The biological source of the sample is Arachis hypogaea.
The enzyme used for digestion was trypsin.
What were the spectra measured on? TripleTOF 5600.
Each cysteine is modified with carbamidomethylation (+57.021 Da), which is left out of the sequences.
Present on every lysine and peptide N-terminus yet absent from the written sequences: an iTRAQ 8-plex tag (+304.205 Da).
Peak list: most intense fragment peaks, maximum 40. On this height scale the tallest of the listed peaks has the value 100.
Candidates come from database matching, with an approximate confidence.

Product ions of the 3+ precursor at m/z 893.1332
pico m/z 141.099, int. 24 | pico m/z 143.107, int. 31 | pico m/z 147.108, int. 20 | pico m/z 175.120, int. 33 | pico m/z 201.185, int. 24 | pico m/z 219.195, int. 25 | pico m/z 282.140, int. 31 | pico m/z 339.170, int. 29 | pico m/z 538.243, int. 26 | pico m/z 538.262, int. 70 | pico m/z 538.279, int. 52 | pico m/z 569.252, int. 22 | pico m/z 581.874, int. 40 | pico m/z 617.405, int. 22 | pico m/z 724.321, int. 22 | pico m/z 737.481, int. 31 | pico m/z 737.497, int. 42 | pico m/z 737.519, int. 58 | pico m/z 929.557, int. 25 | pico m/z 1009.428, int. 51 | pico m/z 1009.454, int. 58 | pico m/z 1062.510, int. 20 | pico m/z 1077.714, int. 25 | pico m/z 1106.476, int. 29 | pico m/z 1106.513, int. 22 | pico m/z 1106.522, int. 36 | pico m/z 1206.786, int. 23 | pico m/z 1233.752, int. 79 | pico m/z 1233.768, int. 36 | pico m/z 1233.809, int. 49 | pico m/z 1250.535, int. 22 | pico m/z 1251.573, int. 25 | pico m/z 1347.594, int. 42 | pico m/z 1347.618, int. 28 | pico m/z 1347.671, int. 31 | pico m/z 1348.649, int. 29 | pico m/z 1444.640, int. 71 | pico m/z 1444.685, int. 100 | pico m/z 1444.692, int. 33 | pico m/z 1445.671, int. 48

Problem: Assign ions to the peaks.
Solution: 175.120: y1 +R, 538.262: y4 +AYE, 724.321: y6 +AD, 1009.454: y9 +PST, 1106.513: y10 +P, 1250.535: y12 +SG, 1347.618: y13 +P, 1444.685: y14 +P, 737.519: b1 +K, 581.874: b6++, 1233.768: b7 +A, 617.405: b7++, 282.140: int PPS, 339.170: int PPSG, 569.252: int PPSTAD, 1445.671: y14 M+1

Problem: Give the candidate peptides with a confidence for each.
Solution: KPTGLGAPPSGPPSTADAYER
Confidence: secure

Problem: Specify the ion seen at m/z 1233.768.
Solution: m/z 1233.768 is identified as b7, representing the first 7 residues (KPTGLGA), charge 1+.

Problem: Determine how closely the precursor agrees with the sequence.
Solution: From the calculated m/z, 893.1517, an error of -20.7 ppm follows.

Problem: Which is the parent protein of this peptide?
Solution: Coatomer subunit gamma (Ahy_A03g016545, A0A445E3K4), residues 605 to 625; it is shared, with other genes numbering 1.